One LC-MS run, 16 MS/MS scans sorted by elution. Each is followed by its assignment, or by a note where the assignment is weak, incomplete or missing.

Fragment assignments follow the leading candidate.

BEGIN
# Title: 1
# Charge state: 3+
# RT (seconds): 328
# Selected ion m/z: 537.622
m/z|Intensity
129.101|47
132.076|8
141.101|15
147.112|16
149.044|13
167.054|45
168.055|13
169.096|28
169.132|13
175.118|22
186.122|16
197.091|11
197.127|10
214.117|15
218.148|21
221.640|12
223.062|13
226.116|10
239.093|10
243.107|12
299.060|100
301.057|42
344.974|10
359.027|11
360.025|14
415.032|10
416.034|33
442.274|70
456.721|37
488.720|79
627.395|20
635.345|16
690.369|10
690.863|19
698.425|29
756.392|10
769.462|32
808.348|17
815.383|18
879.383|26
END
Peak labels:
- 442.27: y4+
- 769.46: y8+
- 698.43: y7+
- 175.12: y1+
- 627.40: y6+
- 690.86: y13-NH3++
- 186.12: a2+
- 635.35: y12++
- 214.12: b2+
- 221.64: y4++
- 197.09: b2-NH3+
- 756.39: y14++
- 690.37: y13-H2O++
Sequence: VNQEENKAAGKPAVR
Match probability: 99%
Bonds covered: 8 of 14; Protein: ATP synthase subunit beta (atpD, A0A0K2G7Z8); Protein's organism: Nitrospira moscoviensis; Order not shown by the fragments: E4-K7, G10-K11, P12-V14

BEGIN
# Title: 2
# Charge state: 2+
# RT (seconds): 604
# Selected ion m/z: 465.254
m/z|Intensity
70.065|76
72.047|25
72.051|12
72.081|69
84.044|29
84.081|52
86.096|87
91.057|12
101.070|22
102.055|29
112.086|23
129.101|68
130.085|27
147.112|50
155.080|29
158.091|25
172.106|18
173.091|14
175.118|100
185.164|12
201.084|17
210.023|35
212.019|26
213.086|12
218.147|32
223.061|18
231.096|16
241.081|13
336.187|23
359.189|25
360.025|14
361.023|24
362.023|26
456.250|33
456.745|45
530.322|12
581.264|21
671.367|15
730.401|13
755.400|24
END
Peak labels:
- 86.10: imm. L/I
- 129.10: y1-H2O+
- 84.08: imm. K-NH3
- 147.11: y1+
- 456.75: parent-NH3++
- 456.25: parent-H2O++
- 218.15: y2+
- 102.06: imm. E
- 84.04: imm. E-H2O
- 130.09: y1-NH3+
- 101.07: a1+
- 581.26: b6-H2O+
- 172.11: a2+
- 730.40: y7+
- 530.32: y5+
Sequence: QAAEQALAK
Match probability: 98%
Bonds covered: 4 of 8; Protein: Chaperone protein ClpB (clpB, A0A0K2GCG7); Protein's organism: Nitrospira moscoviensis; Order not shown by the fragments: Q1-A2, A3-E4, Q5-L7

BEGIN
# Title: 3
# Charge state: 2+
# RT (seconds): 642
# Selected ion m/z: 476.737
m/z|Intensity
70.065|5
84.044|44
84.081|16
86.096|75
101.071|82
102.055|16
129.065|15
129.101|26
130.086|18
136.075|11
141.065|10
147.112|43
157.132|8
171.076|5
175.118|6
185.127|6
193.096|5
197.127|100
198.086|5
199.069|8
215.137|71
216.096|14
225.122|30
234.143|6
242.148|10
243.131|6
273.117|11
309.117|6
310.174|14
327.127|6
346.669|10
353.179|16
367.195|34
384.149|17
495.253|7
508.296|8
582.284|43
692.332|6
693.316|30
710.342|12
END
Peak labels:
- 101.07: imm. Q
- 86.10: imm. L/I
- 215.14: a2+
- 84.04: imm. E-H2O
- 582.28: y5+
- 147.11: y1+
- 367.20: y3+
- 225.12: b2-H2O+
- 693.32: y6-NH3+
- 129.10: y1-H2O+
- 130.09: y1-NH3+
- 102.06: a1+
- 353.18: b3-H2O+
- 84.08: imm. K-NH3
- 216.10: internal QS
- 310.17: y2+
- 710.34: y6+
- 136.08: imm. Y
- 273.12: internal SQG
- 346.67: y6-H2O++
- 242.15: internal LQ
- 495.25: y4+
- 692.33: y6-H2O+
- 243.13: b2+
- 198.09: internal QS-H2O
Sequence: ELQSQGYK
Match probability: 99%
Bonds covered: 6 of 7; Protein: Isocitrate dehydrogenase [NADP] (idh, A0A0K2G8E9); Protein's organism: Nitrospira moscoviensis; Order not shown by the fragments: E1-L2

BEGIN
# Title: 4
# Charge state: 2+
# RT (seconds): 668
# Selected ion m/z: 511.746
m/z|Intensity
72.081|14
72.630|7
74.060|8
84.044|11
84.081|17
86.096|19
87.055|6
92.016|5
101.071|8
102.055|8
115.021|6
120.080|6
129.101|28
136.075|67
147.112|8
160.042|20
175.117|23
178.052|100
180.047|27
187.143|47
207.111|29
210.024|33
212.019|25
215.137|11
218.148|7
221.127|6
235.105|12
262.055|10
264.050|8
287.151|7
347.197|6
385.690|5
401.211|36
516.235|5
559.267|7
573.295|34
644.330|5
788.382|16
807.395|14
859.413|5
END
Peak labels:
- 136.08: imm. Y
- 573.30: y5+
- 207.11: a2+
- 175.12: y1+
- 788.38: y7+
- 235.11: b2+
- 84.04: imm. E-H2O
- 102.06: imm. E
- 74.06: imm. T
- 287.15: y5++
- 87.06: imm. N
- 347.20: y3+
- 385.69: y7-H2O++
- 859.41: y8+
Sequence: YANTPETAR
Match probability: 99%
Bonds covered: 5 of 8; Protein: Tetracenomycin polyketide synthesis 8-O-methyl transferase TcmO (tcmO, A0A0K2GC41); Protein's organism: Nitrospira moscoviensis; Order not shown by the fragments: N3-T4, P5-E6, T7-A8

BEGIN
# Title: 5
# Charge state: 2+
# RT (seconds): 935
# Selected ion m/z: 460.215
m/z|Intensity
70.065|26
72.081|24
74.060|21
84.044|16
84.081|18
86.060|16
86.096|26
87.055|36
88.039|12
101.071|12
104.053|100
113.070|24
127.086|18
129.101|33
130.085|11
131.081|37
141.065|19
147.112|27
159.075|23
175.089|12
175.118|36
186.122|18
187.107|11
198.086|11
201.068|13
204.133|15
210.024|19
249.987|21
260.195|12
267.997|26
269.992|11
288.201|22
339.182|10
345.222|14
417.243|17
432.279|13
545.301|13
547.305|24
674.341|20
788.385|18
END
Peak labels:
- 104.05: imm. M
- 87.06: imm. N
- 175.12: y1+
- 86.10: imm. L/I
- 288.20: y2+
- 674.34: y5+
- 788.39: y6+
- 417.24: y3+
- 84.04: imm. E-H2O
- 545.30: y4+
- 101.07: imm. Q
Sequence: MNEQELR
Match probability: 99%
Bonds covered: 6 of 6; Protein: Pyruvate dehydrogenase E1 component (pdhA, A0A0K2GIK6); Protein's organism: Nitrospira moscoviensis; Order not shown by the fragments: none

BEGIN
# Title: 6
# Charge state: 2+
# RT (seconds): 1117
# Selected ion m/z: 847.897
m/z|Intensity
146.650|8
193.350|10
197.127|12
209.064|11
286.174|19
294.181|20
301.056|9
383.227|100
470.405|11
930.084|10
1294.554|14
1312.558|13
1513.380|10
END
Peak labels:
- 383.23: y4+
- 294.18: internal PPV
- 286.17: y3+
- 1294.55: b14-H2O+
- 1312.56: b14+
- 197.13: internal PV
Sequence: KAEADSHEASAGGTPPVA
Match probability: 60%

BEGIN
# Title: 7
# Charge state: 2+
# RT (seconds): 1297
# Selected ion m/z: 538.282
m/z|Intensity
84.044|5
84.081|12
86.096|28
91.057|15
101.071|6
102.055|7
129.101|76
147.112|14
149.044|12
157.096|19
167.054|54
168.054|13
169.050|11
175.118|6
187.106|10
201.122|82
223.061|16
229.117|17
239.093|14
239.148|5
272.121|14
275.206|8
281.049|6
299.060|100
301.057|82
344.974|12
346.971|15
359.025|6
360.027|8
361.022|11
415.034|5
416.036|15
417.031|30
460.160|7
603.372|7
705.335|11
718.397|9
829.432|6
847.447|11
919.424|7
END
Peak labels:
- 201.12: a2+
- 129.10: y1-H2O+
- 86.10: imm. L/I
- 229.12: b2+
- 147.11: y1+
- 84.08: imm. K-NH3
- 847.45: y7+
- 718.40: y6+
- 275.21: y2+
- 102.06: imm. E
- 603.37: y5+
- 101.07: imm. Q
- 829.43: y7-H2O+
- 84.04: imm. E-H2O
Sequence: DLEDSIQKK
Match probability: 99%
Bonds covered: 5 of 8; Protein: Rhodanese domain-containing protein (NITMOv2_1005, A0A0K2GA36); Protein's organism: Nitrospira moscoviensis; Order not shown by the fragments: D1-L2, S5-Q7

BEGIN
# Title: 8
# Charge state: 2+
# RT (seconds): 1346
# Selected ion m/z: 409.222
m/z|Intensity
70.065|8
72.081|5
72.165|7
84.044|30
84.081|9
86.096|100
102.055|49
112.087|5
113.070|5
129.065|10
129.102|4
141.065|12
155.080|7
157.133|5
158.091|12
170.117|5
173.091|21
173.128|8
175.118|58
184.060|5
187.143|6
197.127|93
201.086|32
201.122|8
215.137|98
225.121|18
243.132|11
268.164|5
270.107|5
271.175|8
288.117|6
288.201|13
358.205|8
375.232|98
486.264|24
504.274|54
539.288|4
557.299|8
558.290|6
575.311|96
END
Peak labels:
- 86.10: imm. L/I
- 375.23: y3+
- 215.14: a2+
- 575.31: y5+
- 175.12: y1+
- 504.27: y4+
- 102.06: a1+
- 201.09: internal AE
- 84.04: imm. E-H2O
- 486.26: y4-H2O+
- 173.09: internal AE-CO
- 225.12: b2-H2O+
- 288.20: y2+
- 158.09: y1-NH3+
- 243.13: b2+
- 201.12: internal SL
- 173.13: internal SL-CO
- 358.21: y3-NH3+
- 557.30: y5-H2O+
- 271.18: y2-NH3+
- 558.29: y5-NH3+
- 288.12: internal AES
- 270.11: internal AES-H2O
- 112.09: imm. R-NH3
Sequence: ELAESLR
Match probability: 99%
Bonds covered: 5 of 6; Protein: Chromosome partition protein Smc (smc, A0A0K2G869); Protein's organism: Nitrospira moscoviensis; Order not shown by the fragments: E1-L2

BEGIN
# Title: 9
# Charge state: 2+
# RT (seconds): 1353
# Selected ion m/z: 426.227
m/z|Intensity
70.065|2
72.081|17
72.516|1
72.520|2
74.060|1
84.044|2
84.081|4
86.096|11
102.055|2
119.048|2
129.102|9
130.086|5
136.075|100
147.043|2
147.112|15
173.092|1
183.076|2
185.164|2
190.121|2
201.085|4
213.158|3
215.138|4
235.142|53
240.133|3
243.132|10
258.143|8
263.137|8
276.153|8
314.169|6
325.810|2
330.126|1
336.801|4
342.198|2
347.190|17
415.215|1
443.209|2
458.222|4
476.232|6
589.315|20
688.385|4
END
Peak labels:
- 136.08: imm. Y
- 235.14: a2+
- 589.32: y5+
- 72.08: imm. V
- 347.19: y3+
- 147.11: y1+
- 86.10: imm. L/I
- 243.13: internal LE
- 129.10: y1-H2O+
- 258.14: y2-H2O+
- 276.15: y2+
- 263.14: b2+
- 314.17: internal LEA
- 476.23: y4+
- 130.09: y1-NH3+
- 84.08: imm. K-NH3
- 688.39: y6+
- 215.14: internal LE-CO
- 201.09: internal EA
- 458.22: y4-H2O+
- 213.16: internal VL
- 102.06: imm. E
- 185.16: internal VL-CO
- 443.21: internal LEAE
- 342.20: internal VLE
- 84.04: imm. E-H2O
- 183.08: internal EA-H2O
- 330.13: internal EAE
- 173.09: internal EA-CO
Sequence: YVLEAEK
Match probability: 99%
Bonds covered: 6 of 6; Protein: Enolase (eno, A0A0K2GFS9); Protein's organism: Nitrospira moscoviensis; Order not shown by the fragments: none

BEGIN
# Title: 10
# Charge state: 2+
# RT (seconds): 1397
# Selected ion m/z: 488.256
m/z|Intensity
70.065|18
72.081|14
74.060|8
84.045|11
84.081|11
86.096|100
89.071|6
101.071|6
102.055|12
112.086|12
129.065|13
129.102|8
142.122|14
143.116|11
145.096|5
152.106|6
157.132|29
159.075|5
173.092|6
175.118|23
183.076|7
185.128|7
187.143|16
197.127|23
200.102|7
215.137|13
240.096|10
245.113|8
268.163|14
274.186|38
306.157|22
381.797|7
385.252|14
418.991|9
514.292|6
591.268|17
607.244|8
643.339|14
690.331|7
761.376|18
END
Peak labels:
- 86.10: imm. L/I
- 274.19: y2+
- 175.12: y1+
- 197.13: b2-H2O+
- 761.38: y7+
- 591.27: y5+
- 187.14: a2+
- 72.08: imm. V
- 268.16: b3-H2O+
- 215.14: b2+
- 112.09: imm. R-NH3
- 74.06: imm. T
- 690.33: y6+
- 173.09: internal TA
- 145.10: internal TA-CO
Sequence: LTAVSDDVR
Match probability: 99%
Bonds covered: 5 of 8; Protein: Oxygen sensor histidine kinase NreB (NITMOv2_4018, A0A0K2GII0); Protein's organism: Nitrospira moscoviensis; Order not shown by the fragments: L1-T2, S5-D7

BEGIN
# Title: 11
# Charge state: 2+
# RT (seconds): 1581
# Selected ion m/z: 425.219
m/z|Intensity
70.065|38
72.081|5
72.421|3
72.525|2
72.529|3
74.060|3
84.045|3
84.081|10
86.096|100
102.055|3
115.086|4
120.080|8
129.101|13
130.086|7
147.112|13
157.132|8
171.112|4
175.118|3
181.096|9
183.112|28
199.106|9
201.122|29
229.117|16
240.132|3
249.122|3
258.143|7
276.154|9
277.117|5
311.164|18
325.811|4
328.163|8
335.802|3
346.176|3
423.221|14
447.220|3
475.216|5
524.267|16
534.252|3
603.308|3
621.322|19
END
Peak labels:
- 86.10: imm. L/I
- 70.07: imm. P
- 201.12: a2+
- 621.32: y5+
- 311.16: y5++
- 229.12: b2+
- 524.27: y4+
- 423.22: y3+
- 147.11: y1+
- 129.10: y1-H2O+
- 84.08: imm. K-NH3
- 181.10: internal PT-H2O
- 199.11: internal PT
- 276.15: y2+
- 120.08: imm. F
- 328.16: internal PTF-H2O
- 130.09: y1-NH3+
- 258.14: y2-H2O+
- 277.12: internal FE
- 475.22: internal PTFE
- 171.11: internal PT-CO
- 249.12: internal TF
- 84.05: imm. E-H2O
- 102.06: imm. E
- 603.31: y5-H2O+
- 346.18: internal PTF
- 74.06: imm. T
Sequence: LDPTFEK
Match probability: 99%
Bonds covered: 5 of 6; Protein: Ribbon-helix-helix protein, copG family (NITMOv2_0789, A0A0K2G8N5); Protein's organism: Nitrospira moscoviensis; Order not shown by the fragments: L1-D2

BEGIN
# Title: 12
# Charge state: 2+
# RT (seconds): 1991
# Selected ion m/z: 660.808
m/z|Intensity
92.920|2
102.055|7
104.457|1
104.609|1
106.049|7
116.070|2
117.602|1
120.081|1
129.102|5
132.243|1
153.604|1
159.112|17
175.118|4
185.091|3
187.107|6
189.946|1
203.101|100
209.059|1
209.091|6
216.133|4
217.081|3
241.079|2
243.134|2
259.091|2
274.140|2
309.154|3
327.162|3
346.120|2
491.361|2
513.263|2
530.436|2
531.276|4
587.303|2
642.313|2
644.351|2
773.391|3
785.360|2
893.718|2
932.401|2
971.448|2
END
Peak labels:
- 203.10: y2+
- 159.11: a2+
- 106.05: y1+
- 102.06: imm. E
- 187.11: b2+
- 216.13: internal SK
- 531.28: b5+
- 217.08: internal ES
- 185.09: y2-H2O+
- 773.39: b7+
- 241.08: internal EE-H2O
- 644.35: b6+
- 513.26: b5-H2O+
- 259.09: internal EE
- 346.12: internal ESE
- 243.13: internal EL
- 274.14: b3+
Sequence: SVSKELESEEPS
Match probability: 99%
Bonds covered: 7 of 11; Protein: Acyl-[acyl-carrier-protein]--UDP-N-acetylglucosamine O-acyltransferase (lpxA, A0A0K2GG54); Protein's organism: Nitrospira moscoviensis; Order not shown by the fragments: S1-V2, K4-E5, S8-E10

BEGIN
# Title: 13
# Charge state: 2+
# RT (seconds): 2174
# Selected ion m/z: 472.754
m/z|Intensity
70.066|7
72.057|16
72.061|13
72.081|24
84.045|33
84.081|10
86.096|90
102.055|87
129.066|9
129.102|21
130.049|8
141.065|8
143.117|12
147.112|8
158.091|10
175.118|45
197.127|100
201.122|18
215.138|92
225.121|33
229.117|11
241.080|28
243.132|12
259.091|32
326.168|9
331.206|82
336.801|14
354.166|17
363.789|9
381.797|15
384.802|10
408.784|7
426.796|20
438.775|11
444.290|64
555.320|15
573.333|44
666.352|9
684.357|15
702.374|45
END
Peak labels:
- 215.14: a2+
- 86.10: imm. L/I
- 102.06: a1+
- 331.21: y3+
- 444.29: y4+
- 702.37: y6+
- 175.12: y1+
- 573.33: y5+
- 225.12: b2-H2O+
- 84.05: imm. E-H2O
- 259.09: internal EE
- 241.08: internal EE-H2O
- 72.08: imm. V
- 354.17: b3-H2O+
- 684.36: y6-H2O+
- 555.32: y5-H2O+
- 243.13: b2+
- 158.09: y1-NH3+
Sequence: ELEELGVR
Match probability: 99%
Bonds covered: 5 of 7; Protein: Transcriptional regulator, NifA subfamily, Fis Family (NITMOv2_4005, A0A0K2GHP8); Protein's organism: Nitrospira moscoviensis; Order not shown by the fragments: E1-L2, G6-V7

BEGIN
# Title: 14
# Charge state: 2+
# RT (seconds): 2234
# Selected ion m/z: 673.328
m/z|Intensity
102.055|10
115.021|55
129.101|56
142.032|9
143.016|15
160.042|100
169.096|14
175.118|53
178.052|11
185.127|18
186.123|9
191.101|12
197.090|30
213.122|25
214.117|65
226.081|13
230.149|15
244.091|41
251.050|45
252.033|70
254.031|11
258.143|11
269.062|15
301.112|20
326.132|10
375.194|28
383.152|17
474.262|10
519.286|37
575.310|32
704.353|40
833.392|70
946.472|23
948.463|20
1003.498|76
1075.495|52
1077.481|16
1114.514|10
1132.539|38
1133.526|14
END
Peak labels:
- 1003.50: y9+
- 833.39: y7+
- 214.12: b2+
- 175.12: y1+
- 244.09: internal NE
- 704.35: y6+
- 1132.54: y10+
- 575.31: y5+
- 197.09: b2-NH3+
- 375.19: y3+
- 946.47: y8+
- 301.11: internal NEG
- 383.15: b4-NH3+
- 226.08: internal NE-H2O
- 102.06: imm. E
- 474.26: y4+
- 326.13: b3-NH3+
- 186.12: a2+
Sequence: VNEGLEETVAER
Match probability: 99%
Bonds covered: 9 of 11; Protein: Oxygen sensor histidine kinase NreB (NITMOv2_4037, A0A0K2GHM4); Protein's organism: Nitrospira moscoviensis; Order not shown by the fragments: V1-N2, A10-E11

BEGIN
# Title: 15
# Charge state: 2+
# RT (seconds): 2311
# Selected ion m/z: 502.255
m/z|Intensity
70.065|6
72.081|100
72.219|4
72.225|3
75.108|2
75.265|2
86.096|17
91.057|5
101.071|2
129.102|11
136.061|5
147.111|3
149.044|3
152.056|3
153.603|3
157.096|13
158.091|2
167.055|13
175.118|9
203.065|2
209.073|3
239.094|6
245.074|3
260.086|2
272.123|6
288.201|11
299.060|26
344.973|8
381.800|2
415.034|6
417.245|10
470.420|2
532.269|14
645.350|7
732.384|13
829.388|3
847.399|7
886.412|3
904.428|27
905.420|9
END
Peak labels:
- 72.08: imm. V
- 904.43: y8+
- 86.10: imm. L/I
- 532.27: y4+
- 157.10: b2+
- 732.38: y6+
- 288.20: y2+
- 129.10: a2+
- 417.25: y3+
- 175.12: y1+
- 645.35: y5+
- 272.12: b3+
- 829.39: b8+
- 886.41: y8-H2O+
- 245.07: internal DE
- 203.07: internal DS
- 158.09: y1-NH3+
- 260.09: internal GDS
Sequence: VGDSLDELR
Match probability: 99%
Bonds covered: 8 of 8; Protein: Putative Glyoxalase (NITMOv2_0014, A0A0K2G6A3); Protein's organism: Nitrospira moscoviensis; Order not shown by the fragments: none

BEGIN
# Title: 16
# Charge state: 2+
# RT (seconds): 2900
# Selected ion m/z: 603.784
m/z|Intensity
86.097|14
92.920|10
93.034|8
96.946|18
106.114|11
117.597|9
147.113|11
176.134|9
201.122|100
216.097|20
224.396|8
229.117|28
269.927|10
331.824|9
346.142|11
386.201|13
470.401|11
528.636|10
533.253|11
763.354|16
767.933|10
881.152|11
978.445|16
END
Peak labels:
- 201.12: a2+
- 229.12: b2+
- 216.10: internal SQ
- 978.45: y8+
- 763.35: y6+
- 86.10: imm. L/I
- 386.20: y3-H2O+
- 147.11: y1+
- 533.25: y4+
Sequence: DLSQMVEEQK
Match probability: 90%
Bonds covered: 4 of 9; Protein: Sigma-54 dependent transcriptional regulator (NITMOv2_0015, A0A0K2G6I8); Protein's organism: Nitrospira moscoviensis; Order not shown by the fragments: D1-L2, S3-Q4, M5-V6, E7-Q9

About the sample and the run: The sample was taken from Nitrospira moscoviensis. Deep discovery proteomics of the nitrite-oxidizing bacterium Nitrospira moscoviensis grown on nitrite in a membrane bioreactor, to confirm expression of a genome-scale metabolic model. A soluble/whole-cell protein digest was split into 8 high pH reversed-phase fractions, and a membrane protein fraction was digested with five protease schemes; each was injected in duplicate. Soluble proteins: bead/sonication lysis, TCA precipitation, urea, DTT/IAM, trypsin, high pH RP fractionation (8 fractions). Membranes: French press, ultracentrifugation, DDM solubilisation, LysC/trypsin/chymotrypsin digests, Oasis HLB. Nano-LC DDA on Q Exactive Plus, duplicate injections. Sample details: run type: fraction series; strain: M-1; genome: NZ_CP011801.1; material: cells; medium: NOB mineral salts medium with nitrite; setting: membrane bioreactor, steady state; extract: soluble protein fraction, high pH reversed-phase fractionated; fraction: high pH fraction 1. Proteolysis was carried out with trypsin.